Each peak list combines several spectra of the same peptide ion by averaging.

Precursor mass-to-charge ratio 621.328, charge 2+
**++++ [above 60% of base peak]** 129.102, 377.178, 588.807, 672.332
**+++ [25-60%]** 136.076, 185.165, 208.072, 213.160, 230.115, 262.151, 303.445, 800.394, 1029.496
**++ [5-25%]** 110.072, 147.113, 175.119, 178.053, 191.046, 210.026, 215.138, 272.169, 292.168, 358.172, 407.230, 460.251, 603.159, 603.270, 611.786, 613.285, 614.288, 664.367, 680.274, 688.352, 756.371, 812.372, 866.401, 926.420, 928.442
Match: IVTQQPDSTPR, secure, 99%
Share of listed intensity explained: 32%; Backbone bonds with an ion: 7 of 10
Identified fragments: 672.332: y(6), 1029.496: y(9), 185.165: a(2), 800.394: y(7), 213.160: b(2), 175.119: y(1), 358.172: int. TQQ, 928.442: y(8), 460.251: y(4), 272.169: y(2)

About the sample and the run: The sample analysed here came from Escherichia coli. For these spectra the fragmentation method was HCD.